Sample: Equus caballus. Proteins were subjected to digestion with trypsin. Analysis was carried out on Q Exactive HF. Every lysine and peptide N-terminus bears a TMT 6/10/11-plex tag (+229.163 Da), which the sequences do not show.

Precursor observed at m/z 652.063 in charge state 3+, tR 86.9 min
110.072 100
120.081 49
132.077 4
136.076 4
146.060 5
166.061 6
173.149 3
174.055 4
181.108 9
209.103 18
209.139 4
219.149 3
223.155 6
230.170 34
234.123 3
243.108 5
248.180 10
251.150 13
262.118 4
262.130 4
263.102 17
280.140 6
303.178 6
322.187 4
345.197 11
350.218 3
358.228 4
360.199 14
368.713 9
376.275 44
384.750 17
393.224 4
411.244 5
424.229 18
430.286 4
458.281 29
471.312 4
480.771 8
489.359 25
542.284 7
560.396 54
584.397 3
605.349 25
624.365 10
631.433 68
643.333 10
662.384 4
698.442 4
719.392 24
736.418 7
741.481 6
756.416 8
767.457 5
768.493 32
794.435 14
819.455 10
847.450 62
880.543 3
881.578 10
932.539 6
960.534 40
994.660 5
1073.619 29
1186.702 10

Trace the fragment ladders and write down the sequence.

The neutral mass is 1953.167 Da for the 3+ precursor at m/z 652.063.

y ions: C-terminus first, starting mass water plus a proton (19.018):
y1 376.275: +357.257 = K(+229.16)
y2 489.359: +113.084 = L/I
y3 560.396: +71.037 = A
y4 631.433: +71.037 = A
y5 768.493: +137.060 = H
y6 881.578: +113.085 = L/I
y7 994.660: +113.082 = L/I
Final y -> MH+: 959.51 = a stretch of undetermined residues

b series from the N-terminal end, starting value H+ (1.007):
b1 345.197: +344.190 = D with the terminal +229.16
b2 458.281: +113.084 = L/I
b3 605.349: +147.068 = F
b4 719.392: +114.043 = N
b5 847.450: +128.058 = Q
b6 960.534: +113.084 = L/I
b7 1073.619: +113.085 = L/I
b8 1186.702: +113.083 = L/I

The peptide matched here is DIFNQLLIHAALK; its mass is calculated as 1953.182 Da. The masses do not tell L from I, so that choice is not read from the ladders.

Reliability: confident
Marked peaks:
y1 376.28
y2 489.36
y3 560.40
y4 631.43
y5 768.49
y5^2+ 384.75
y6 881.58
y7 994.66
b1 345.20
b2 458.28
b3 605.35
b4 719.39
b5 847.45
b6 960.53
b7 1073.62
b8 1186.70
b9^2+ 662.38
a2 430.29
a5 819.46
a6 932.54
internal HA-CO 181.11
internal HA 209.10
internal IH-CO 223.16
internal FN-CO 234.12
internal NQ 243.11
internal IH 251.15
internal FN 262.12
internal HAA 280.14
internal IHA 322.19
internal IHAA 393.22
Imm-H 110.07
Imm-F 120.08
tag ion 230.17